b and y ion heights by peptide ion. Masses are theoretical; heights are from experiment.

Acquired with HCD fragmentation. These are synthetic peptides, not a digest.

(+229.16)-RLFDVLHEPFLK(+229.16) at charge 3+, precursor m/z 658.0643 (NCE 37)
367.24(7) = y4²⁺; 376.28(32) = y1
381.23(28) = b4²⁺; 386.27(3) = b1
430.76(11) = b5²⁺; 487.31(23) = b6²⁺
489.36(29) = y2; 500.29(2) = y6²⁺
555.83(37) = b7²⁺; 556.84(2) = y7²⁺
620.36(33) = b8²⁺; 636.43(18) = y3
646.42(2) = b3; 668.88(3) = b9²⁺
733.48(100) = y4; 742.42(2) = b10²⁺
761.45(31) = b4; 860.52(18) = b5
862.52(12) = y5; 973.60(40) = b6
999.58(3) = y6; 1110.66(5) = b7
1211.73(6) = y8; 1239.70(5) = b8

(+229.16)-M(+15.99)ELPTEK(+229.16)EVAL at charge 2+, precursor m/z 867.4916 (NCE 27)
377.21(12) = b1; 506.25(19) = b2
619.33(35) = b3; 652.37(7) = b7²⁺
716.39(4) = b4; 716.89(27) = b8²⁺
766.43(73) = b9²⁺; 788.51(10) = y5
801.94(100) = b10²⁺; 917.55(4) = y6
946.48(9) = b6; 1115.65(37) = y8
1228.73(10) = y9; 1357.78(8) = y10

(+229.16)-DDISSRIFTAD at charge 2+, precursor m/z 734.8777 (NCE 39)
134.04(6) = y1; 205.08(14) = y2
306.13(6) = y3; 345.20(39) = b1
452.24(52) = b6²⁺; 453.20(2) = y4
460.22(100) = b2; 508.78(6) = b7²⁺
573.31(34) = b3; 582.32(9) = b8²⁺
632.84(18) = b9²⁺; 660.34(30) = b4
668.36(12) = b10²⁺; 722.38(3) = y6
747.37(11) = b5; 809.42(4) = y7
896.45(9) = y8; 903.47(1) = b6
1009.53(34) = y9; 1124.56(17) = y10

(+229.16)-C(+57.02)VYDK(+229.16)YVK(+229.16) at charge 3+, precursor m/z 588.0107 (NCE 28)
376.28(9) = y1; 390.20(9) = b1
475.34(5) = y2; 489.27(4) = b2
498.34(100) = y4²⁺; 555.85(4) = y5²⁺
562.81(6) = b5²⁺; 637.38(9) = y6²⁺
638.41(5) = y3; 644.34(4) = b6²⁺
652.33(2) = b3; 686.92(7) = y7²⁺
693.88(6) = b7²⁺; 767.36(17) = b4

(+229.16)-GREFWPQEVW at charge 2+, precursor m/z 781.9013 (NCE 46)
205.10(85) = y1; 287.19(19) = b1
443.29(56) = b2; 453.25(67) = b5²⁺
501.77(78) = b6²⁺; 565.80(74) = b7²⁺
572.34(59) = b3; 630.32(11) = b8²⁺
719.40(100) = b4; 905.48(74) = b5
1002.54(30) = b6; 1130.59(19) = b7
1259.64(15) = b8

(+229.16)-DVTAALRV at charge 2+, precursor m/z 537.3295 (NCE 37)
118.09(6) = y1; 274.19(8) = y2
345.20(64) = b1; 387.27(4) = y3
444.27(22) = b2; 458.31(6) = y4
478.79(69) = b7²⁺; 529.35(10) = y5
545.31(25) = b3; 616.35(65) = b4
630.39(35) = y6; 687.39(100) = b5
729.46(43) = y7; 800.47(24) = b6

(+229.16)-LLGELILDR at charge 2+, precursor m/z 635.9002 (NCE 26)
175.12(100) = y1; 290.15(3) = y2
343.25(28) = b1; 403.23(3) = y3
456.34(17) = b2; 513.36(3) = b3
516.31(3) = y4; 629.40(22) = y5
642.40(24) = b4; 755.49(17) = b5
758.44(2) = y6; 815.46(20) = y7
868.57(26) = b6; 928.55(27) = y8
981.65(10) = b7; 1096.68(81) = b8